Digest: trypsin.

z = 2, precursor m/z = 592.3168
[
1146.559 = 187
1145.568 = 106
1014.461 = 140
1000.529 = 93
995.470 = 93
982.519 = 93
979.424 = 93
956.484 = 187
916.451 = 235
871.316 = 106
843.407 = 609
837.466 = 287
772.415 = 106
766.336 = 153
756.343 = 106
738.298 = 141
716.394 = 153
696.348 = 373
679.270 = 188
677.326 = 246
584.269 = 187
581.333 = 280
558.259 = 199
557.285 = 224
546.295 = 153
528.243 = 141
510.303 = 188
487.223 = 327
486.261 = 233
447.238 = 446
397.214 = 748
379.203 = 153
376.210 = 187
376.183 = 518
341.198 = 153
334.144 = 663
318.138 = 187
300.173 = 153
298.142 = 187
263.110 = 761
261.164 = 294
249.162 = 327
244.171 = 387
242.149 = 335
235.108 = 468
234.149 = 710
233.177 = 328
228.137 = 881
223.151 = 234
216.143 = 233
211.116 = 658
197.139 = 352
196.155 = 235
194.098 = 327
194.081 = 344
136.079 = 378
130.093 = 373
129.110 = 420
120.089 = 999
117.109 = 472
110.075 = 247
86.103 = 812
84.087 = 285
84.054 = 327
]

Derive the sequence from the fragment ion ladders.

Given a precursor m/z of 592.3168 and a charge of 2+, the neutral mass equals 1182.619 Da.

y ions in order from the C-terminus, measured from water plus a proton (19.018):
y2 234.149: +215.131 = tentatively K + S, order unknown
y3 397.214: +163.065 = Y
y4 510.303: +113.089 = L/I
y5 581.333: +71.030 = A
y6 696.348: +115.015 = D
y7 843.407: +147.059 = F
y8 956.484: +113.077 = L/I
From the final y ion to the whole peptide (MH+): 227.14 = tentatively A + R, or L/I + N, or Q + V, order unknown

Partial sequence: {227.14}LFDALY{215.131}. L = Leu or Ile.

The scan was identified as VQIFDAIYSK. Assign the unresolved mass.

Gap 227.14 -> VQ (227.127)
Gap 215.131 -> SK (215.127)
The peptide's calculated mass is 1182.628 Da.

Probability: 99%
Assignments: imm(Y) = 136.079; b2-NH3 = 211.116; y2-H2O = 216.143; b2 = 228.137; y2 = 234.149; FDA internal = 334.144; y3-H2O = 379.203; y3 = 397.214; y4 = 510.303; y5 = 581.333; y6 = 696.348; y7 = 843.407; y8 = 956.484